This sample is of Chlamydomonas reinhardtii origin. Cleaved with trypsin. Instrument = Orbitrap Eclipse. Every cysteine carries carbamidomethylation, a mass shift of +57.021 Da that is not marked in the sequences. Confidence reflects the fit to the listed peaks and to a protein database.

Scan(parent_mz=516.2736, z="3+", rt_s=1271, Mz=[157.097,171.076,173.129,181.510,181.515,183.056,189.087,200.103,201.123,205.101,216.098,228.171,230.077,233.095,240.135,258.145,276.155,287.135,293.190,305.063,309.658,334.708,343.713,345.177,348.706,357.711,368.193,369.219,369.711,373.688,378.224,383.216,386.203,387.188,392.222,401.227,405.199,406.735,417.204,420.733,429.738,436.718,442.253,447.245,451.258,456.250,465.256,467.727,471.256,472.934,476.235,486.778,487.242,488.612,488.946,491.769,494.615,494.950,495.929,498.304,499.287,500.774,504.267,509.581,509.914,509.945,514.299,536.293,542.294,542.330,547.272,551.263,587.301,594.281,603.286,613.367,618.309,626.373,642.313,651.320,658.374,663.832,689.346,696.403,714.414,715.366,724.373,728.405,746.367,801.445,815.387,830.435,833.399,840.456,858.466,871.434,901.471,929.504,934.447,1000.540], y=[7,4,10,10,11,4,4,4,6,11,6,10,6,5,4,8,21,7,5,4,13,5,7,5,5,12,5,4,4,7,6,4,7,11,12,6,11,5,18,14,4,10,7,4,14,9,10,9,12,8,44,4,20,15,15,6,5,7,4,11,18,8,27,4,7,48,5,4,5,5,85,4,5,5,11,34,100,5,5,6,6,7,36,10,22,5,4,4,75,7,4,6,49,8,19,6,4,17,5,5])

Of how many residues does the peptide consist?
17 residues in total.

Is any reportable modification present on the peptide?
No, none.

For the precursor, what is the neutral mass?
1545.799 Da, the result of (m/z minus 1.00728) times 3.

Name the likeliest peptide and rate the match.
VKSLGGATSGAAAAEEK [firm, 99%]

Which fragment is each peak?
276.155: y2 +EK; 405.199: y3 +E; 476.235: y4 +A; 547.272: y5 +A; 618.309: y6 +A; 309.658: y6++; 689.346: y7 +A; 345.177: y7++; 746.367: y8 +G; 373.688: y8++; 833.399: y9 +S; 417.204: y9++; 934.447: y10 +T; 467.727: y10++; 724.373: y16++; 228.171: b2 +VK; 542.330: b6; 613.367: b7 +A; 714.414: b8 +T; 357.711: b8++; 801.445: b9 +S; 401.227: b9++; 858.466: b10 +G; 429.738: b10++; 929.504: b11 +A; 465.256: b11++; 1000.540: b12 +A; 500.774: b12++; 536.293: b13++ +A; 258.145: y2-H2O; 387.188: y3-H2O; 815.387: y9-H2O; 551.263: y13-H2O++; 651.320: y15-H2O++; 715.366: y16-H2O++; 696.403: b8-H2O; 348.706: b8-H2O++; 392.222: b9-H2O++; 840.456: b10-H2O; 420.733: b10-H2O++; 456.250: b11-H2O++; 491.769: b12-H2O++; 171.076: int(TS-H2O); 173.129: int(SL-CO); 189.087: int(TS); 200.103: int(GAA); 201.123: int(SL); 216.098: int(SGA); 287.135: int(GGAT)